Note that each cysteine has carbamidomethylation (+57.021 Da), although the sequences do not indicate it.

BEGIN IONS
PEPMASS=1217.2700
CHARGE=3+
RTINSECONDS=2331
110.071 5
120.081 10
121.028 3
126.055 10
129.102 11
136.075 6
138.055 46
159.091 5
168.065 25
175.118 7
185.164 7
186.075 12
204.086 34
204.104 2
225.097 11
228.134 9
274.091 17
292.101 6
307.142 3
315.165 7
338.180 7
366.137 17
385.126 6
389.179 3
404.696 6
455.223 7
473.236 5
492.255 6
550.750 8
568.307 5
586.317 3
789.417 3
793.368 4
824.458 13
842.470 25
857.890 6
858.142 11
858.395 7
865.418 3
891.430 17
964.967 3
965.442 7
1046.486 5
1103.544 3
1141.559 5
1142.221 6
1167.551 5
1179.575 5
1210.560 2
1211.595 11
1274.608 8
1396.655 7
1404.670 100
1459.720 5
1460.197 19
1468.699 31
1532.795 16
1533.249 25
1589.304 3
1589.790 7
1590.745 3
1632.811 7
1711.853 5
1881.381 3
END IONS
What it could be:
1) LNSASLKQPYITQNYFPVGTVVEYECRPGYR, probability 99%
Modified residues: only the fixed ones; Elemental formula: C165H249N43O49S; Theoretical neutral mass: 3648.8035 Da; Precursor mass error: -4.2 ppm; Taxon: Homo sapiens; Residues whose order the peaks leave open: P9-Y10, I11-T12, Q13-N14, P17-V18, G19-E23, Y24-E25, C26-R27, P28-G29
Fragment ions: 175.118: y1; 338.180: y2; 492.255: y4; 404.696: y6++; 550.750: y8++; 793.368: y13++; 891.430: y15++; 964.967: y16++; 1046.486: y17++; 1167.551: y19++; 1274.608: y21++; 1404.670: y23++; 1468.699: y24++; 1589.304: y26++; 1632.811: y27++; 1711.853: y29++; 1141.559: y29+++; 1179.575: y30+++; 228.134: b2; 315.165: b3; 473.236: b5; 586.317: b6; 842.470: b8; 1460.197: y24-NH3++; 455.223: b5-H2O; 568.307: b6-H2O; 824.458: b8-H2O; 1211.595: precursor-NH3+++; 389.179: int. QPY; 120.081: immonium F; 136.075: immonium Y

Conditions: The sample material stems from Homo sapiens. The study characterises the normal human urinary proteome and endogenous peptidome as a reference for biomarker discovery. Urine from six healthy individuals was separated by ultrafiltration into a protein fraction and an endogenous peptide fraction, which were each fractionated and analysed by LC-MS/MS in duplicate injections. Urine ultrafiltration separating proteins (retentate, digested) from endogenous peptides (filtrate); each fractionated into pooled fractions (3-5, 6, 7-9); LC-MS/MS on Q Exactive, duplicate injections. Sample details: material: urine; clinical group: healthy; extract: protein fraction (ultrafiltration retentate, digested); fraction: fraction 7-9; method: LC-MS/MS, Q Exactive. Frag. method: HCD.